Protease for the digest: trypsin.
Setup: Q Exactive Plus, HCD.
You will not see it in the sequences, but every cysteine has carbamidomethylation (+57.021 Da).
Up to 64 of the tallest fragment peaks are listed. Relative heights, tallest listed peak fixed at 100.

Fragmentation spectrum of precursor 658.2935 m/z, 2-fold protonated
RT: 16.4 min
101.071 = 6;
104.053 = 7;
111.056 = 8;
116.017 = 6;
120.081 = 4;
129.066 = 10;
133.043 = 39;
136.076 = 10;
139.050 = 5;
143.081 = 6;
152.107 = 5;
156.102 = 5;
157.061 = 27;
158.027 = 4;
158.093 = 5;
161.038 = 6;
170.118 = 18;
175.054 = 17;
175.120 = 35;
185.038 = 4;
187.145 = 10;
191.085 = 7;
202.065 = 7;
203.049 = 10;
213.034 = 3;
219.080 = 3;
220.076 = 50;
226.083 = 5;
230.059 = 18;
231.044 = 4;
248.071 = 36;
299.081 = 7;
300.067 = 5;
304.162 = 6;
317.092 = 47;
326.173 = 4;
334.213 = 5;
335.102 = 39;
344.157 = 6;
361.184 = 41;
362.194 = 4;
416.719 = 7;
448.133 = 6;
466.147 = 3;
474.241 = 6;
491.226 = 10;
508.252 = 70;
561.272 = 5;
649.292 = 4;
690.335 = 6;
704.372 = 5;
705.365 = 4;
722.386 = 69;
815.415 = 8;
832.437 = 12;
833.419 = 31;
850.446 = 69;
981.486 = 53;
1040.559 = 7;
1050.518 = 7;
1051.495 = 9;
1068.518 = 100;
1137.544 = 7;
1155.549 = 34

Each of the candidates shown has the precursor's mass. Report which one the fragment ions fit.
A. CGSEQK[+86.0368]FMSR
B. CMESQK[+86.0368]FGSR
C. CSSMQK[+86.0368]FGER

CSSMQK[+86.0368]FGER, listed as C.

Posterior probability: 0.90
Peak labels:
ion	m/z
y8	1068.518
y4	508.252
y6	850.446
y5	722.386
y7	981.486
a2	220.076
b3-H2O	317.092
y3	361.184
b3	335.102
a1	133.043
b2	248.071
y1	175.120
y9	1155.549
y6-NH3	833.419
b2-H2O	230.059
y6-H2O	832.437
y4-NH3	491.226
y8-NH3	1051.495
y9-H2O	1137.544
M immonium	104.053
y6-H2O²⁺	416.719
SM-CO internal	191.085
MQK[+86.0368] internal	474.241
b4-H2O	448.133
Q immonium	101.071
y2	304.162
y3-NH3	344.157
y5-H2O	704.372
y1-NH3	158.093
SMQK[+86.0368] internal	561.272
precursor-H2O²⁺	649.292
F immonium	120.081
y5-NH3	705.365
SM internal	219.080
b4	466.147